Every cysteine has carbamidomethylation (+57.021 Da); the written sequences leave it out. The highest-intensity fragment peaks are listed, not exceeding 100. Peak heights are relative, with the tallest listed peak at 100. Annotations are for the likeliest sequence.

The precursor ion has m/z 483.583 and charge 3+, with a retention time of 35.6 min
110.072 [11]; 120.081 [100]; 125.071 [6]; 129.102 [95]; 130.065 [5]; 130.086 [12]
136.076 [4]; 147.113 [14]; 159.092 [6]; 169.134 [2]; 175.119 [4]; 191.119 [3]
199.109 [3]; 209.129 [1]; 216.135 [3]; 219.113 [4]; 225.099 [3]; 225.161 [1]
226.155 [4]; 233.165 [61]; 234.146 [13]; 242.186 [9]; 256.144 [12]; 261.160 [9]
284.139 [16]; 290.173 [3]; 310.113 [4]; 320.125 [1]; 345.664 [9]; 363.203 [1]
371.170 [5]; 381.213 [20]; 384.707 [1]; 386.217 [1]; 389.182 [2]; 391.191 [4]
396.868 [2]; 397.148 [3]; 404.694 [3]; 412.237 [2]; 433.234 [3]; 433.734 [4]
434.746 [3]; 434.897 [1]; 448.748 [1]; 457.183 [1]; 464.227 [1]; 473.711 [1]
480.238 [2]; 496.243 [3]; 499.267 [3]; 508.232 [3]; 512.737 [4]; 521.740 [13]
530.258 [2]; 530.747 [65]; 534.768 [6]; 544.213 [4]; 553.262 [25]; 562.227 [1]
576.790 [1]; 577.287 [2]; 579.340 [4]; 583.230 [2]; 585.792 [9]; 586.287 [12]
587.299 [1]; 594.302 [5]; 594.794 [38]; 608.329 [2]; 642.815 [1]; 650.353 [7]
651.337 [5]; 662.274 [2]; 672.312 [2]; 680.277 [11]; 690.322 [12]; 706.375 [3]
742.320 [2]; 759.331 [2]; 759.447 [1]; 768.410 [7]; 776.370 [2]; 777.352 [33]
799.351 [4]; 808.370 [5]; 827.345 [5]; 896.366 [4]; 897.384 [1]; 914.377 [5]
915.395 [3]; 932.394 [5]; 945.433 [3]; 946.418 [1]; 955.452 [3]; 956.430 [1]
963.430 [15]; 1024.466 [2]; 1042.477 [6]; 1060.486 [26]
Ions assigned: y1 +K 147.113 | y2 +S 234.146 | y3 +F 381.213 | y4 +N(+0.98) 496.243 | y5 +G 553.262 | y6 +H 690.322 | y6^2+ 345.664 | y7 +S 777.352 | y7^2+ 389.182 | y8 +W 963.430 | y9 +P 1060.486 | y9^2+ 530.747 | y10^2+ +K 594.794 | y10^3+ 396.868 | y11^2+ +L 651.337 | b2 +FL 261.160 | b7^2+ 448.748 | b9^2+ +GN(+0.98) 534.768 | y1-18 129.102 | y1-17 130.086 | y2-18 216.135 | y3-18 363.203 | y6-18 672.312 | y8-17^2+ 473.711 | y9-18 1042.477 | y9-18^2+ 521.740 | y10-18^2+ 585.792 | y10-17^2+ 586.287 | b11-18^2+ 642.815 | a2 233.165 | int. SH 225.099 | int. KP 226.155 | int. LK 242.186 | int. PW-28 256.144 | int. PW 284.139 | int. HGN(+0.98) 310.113 | int. GN(+0.98)F 320.125 | int. PWS 371.170 | int. SHGN(+0.98) 397.148 | int. KPW 412.237 | int. HGN(+0.98)F 457.183 | int. KPWS 499.267 | int. PWSH 508.232 | int. PWSHGN(+0.98) 680.277 | imm H 110.072 | imm F 120.081 | imm W 159.092
Shortlist:
* FLKPWSHGN(+0.98)FSK [firm]
Modified residues: deamidation on N9
Molecular formula: C70H97N17O17
Intensity explained: 82%
Protein: T-cell surface glycoprotein CD1e, membrane-associated (CD1E, P15812)
Location: 76-87
Organism: Homo sapiens
Measured neutral mass: 1447.727 Da
Order not shown by the fragments: none

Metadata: The sample was prepared from Homo sapiens. For digestion, trypsin was used. Fragmented by HCD.